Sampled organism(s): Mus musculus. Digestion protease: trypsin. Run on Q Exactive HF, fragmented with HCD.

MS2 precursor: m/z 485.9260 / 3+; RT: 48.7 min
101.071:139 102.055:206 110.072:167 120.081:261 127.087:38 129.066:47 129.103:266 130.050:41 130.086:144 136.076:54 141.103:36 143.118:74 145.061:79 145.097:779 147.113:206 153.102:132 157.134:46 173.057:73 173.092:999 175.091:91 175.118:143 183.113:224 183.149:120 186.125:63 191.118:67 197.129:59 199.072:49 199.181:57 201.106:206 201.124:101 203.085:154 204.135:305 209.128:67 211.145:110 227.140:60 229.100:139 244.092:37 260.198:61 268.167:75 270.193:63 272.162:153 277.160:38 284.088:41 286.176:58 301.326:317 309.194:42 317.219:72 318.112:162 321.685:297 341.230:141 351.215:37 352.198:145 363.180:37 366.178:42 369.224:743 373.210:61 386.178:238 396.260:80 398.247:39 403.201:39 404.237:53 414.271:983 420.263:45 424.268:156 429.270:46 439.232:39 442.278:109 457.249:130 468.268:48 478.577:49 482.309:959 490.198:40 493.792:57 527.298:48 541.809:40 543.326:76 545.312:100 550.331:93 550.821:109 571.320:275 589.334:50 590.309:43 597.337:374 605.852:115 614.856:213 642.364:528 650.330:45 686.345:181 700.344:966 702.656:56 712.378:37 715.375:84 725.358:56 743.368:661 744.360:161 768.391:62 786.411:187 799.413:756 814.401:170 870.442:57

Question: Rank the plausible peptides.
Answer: RIATEN[Deamidated]GAPMPLGK
Conf.: 0.99

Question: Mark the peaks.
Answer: 102.055: imm(E) | 127.087: b2-NH3(2+) | 129.103: y1-H2O | 130.086: y1-NH3 | 147.113: y1 | 186.125: y2-H2O | 204.135: y2 | 244.092: int. N[Deamidated]GA | 268.167: int. PLG | 270.193: b2 | 277.160: b5-H2O(2+) | 286.176: int. IAT | 317.219: y3 | 321.685: y6(2+) | 341.230: b3 | 363.180: b7-H2O(2+) | 396.260: y4-H2O | 414.271: y4 | 424.268: b4-H2O | 442.278: b4 | 543.326: a5 | 545.312: y5 | 571.320: b5 | 642.364: y6 | 650.330: y13(2+) | 686.345: b6 | 715.375: a7 | 725.358: b7-H2O | 743.368: b7 | 786.411: a8 | 814.401: b8

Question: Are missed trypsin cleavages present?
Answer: Uncut after R1; total 1.

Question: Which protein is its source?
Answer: Synaptic vesicle 2-related protein (Svop, Q8BFT9), residues 280 to 293.